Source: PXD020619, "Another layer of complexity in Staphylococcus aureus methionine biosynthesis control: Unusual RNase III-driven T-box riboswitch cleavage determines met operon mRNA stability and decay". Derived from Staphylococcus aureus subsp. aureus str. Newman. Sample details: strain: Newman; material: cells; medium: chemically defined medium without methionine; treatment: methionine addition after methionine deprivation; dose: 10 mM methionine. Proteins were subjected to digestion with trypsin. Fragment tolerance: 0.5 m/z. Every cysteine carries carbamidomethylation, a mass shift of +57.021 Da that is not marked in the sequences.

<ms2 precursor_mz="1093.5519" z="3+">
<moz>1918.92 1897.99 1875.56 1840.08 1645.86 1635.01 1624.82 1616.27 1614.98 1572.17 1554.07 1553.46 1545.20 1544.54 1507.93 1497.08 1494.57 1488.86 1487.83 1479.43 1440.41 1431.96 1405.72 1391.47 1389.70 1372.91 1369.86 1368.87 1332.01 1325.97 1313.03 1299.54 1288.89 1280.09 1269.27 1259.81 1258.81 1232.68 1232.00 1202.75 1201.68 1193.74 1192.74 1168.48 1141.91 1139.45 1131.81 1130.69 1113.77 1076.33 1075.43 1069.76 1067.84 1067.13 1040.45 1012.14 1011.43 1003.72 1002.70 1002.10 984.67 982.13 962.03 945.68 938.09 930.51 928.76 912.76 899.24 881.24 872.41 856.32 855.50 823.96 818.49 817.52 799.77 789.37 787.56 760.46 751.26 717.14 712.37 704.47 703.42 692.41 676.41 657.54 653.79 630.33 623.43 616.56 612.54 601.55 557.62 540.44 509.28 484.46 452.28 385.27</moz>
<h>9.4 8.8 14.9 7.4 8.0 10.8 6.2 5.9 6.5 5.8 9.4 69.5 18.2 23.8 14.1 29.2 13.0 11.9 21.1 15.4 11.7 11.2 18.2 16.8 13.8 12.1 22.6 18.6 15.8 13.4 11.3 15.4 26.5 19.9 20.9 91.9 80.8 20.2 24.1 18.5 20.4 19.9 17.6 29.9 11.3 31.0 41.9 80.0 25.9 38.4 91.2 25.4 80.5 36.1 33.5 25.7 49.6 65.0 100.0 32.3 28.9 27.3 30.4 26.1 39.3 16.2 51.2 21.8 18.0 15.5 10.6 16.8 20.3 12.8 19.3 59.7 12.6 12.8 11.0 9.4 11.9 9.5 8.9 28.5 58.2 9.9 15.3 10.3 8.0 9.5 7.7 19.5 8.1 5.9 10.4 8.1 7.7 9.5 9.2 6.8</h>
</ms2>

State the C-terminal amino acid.
Arginine, i.e. R.

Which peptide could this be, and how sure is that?
GLIVFHTSTEPSVNYDLFGAQGQNSNTLLR
Conf.: 99%

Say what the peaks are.
m/z 616.56: y5
m/z 703.42: y6
m/z 817.52: y7
m/z 945.68: y8
m/z 1002.70: y9
m/z 1130.69: y10
m/z 1201.68: y11
m/z 601.55: y11(2+)
m/z 1258.81: y12
m/z 1405.72: y13
m/z 899.24: y16(2+)
m/z 855.50: b8
m/z 1368.87: b13
m/z 1645.86: b15
m/z 881.24: b16(2+)
m/z 1011.43: b18(2+)
m/z 1075.43: b20(2+)
m/z 1139.45: b21(2+)
m/z 1232.00: b23(2+)
m/z 1288.89: b24(2+)
m/z 484.46: y4-H2O
m/z 984.67: y9-H2O
m/z 928.76: b17-H2O(2+)
m/z 1002.10: b18-H2O(2+)
m/z 704.47: y6 M+1
m/z 818.49: y7 M+1
m/z 1003.72: y9 M+1
m/z 1131.81: y10 M+1
m/z 1202.75: y11 M+1

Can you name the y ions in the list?
y5, y6, y7, y8, y9, y10, y11, y12, y13 and y16.

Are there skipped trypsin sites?
The peptide contains none.

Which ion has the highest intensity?
The peak at m/z 1002.70 comes from y9, that is, the last 9 residues (GQNSNTLLR), charge 1+.